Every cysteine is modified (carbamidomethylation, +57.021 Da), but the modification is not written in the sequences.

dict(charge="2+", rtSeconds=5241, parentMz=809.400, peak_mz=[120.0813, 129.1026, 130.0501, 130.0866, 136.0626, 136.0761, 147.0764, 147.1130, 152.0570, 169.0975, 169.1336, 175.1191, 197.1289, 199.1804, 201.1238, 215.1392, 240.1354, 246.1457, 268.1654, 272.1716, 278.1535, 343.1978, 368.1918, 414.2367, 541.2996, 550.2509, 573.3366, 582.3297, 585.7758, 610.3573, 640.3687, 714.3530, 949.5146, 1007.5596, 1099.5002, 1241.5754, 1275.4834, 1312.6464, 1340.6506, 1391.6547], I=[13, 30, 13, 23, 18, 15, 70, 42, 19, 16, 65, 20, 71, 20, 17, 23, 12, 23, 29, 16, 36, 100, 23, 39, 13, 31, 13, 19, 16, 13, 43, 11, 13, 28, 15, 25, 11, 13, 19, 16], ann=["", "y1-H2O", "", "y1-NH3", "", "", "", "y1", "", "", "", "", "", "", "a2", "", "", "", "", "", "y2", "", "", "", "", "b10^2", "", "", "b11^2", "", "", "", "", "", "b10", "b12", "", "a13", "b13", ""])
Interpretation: DLQERADAAEAAVMK, probability 90%
Mods: none
Molecular formula: C66H112N20O25S
Calculated mass: 1616.7828 Da
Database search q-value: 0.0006
From protein: Myosin-2 (myo-2, P12845)
Position in protein: 1808-1822
Organism: Caenorhabditis elegans
Neutral mass: 1616.785 Da
Order not shown by the fragments: D1-E10

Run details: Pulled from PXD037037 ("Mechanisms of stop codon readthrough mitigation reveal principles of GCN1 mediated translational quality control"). The study covers Caenorhabditis elegans and Homo sapiens. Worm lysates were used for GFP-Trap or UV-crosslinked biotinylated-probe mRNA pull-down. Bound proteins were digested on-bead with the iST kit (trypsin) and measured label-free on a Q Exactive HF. Proteins were digested with trypsin. Note that the data were acquired on Q Exactive HF with HCD fragmentation.